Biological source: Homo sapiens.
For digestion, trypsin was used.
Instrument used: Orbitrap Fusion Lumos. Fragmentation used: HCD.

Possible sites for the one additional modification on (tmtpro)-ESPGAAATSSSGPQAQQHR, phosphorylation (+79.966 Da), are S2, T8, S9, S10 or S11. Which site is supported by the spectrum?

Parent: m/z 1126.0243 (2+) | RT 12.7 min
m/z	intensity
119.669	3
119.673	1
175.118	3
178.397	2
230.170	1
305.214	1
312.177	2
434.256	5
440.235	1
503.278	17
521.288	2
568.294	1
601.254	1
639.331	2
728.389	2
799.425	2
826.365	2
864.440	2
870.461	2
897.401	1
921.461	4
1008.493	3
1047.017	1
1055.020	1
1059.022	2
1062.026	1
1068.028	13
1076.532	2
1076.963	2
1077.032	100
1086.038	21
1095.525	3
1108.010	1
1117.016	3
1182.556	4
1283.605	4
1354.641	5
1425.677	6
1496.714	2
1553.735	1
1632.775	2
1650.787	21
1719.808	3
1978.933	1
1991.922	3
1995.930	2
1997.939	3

Putting the modification on S2 matches y13 at 1354.641, y14 at 1425.677 and y17 at 1650.787; putting it on T8 does not. The site that agrees with y13 at 1354.641, y14 at 1425.677 and y17 at 1650.787 is S2 and not S9. The ion evidence from y13 at 1354.641, y14 at 1425.677 and y17 at 1650.787 matches a modified S2 and not a modification on S10. Answer: S2 ((tmtpro)-ES(ph)PGAAATSSSGPQAQQHR).

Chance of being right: 0.99
Annotation:
1077.032 → parent-H3PO4^2+
1650.787 → y17
503.278 → b2-H3PO4
1425.677 → y14
1354.641 → y13
434.256 → b1
1283.605 → y12
1182.556 → y11
921.461 → y8
175.118 → y1
1117.016 → parent-H2O^2+
1719.808 → y18-H3PO4
1095.525 → y10
1008.493 → y9
1496.714 → y15
728.389 → b5-H3PO4
864.440 → y7
826.365 → b5
799.425 → b6-H3PO4
639.331 → y5
870.461 → b7-H3PO4
312.177 → y2
1632.775 → y17-H2O
897.401 → b6
305.214 → tag ion
568.294 → y4
440.235 → y3
1553.735 → y16
1978.933 → b18-H3PO4
601.254 → b2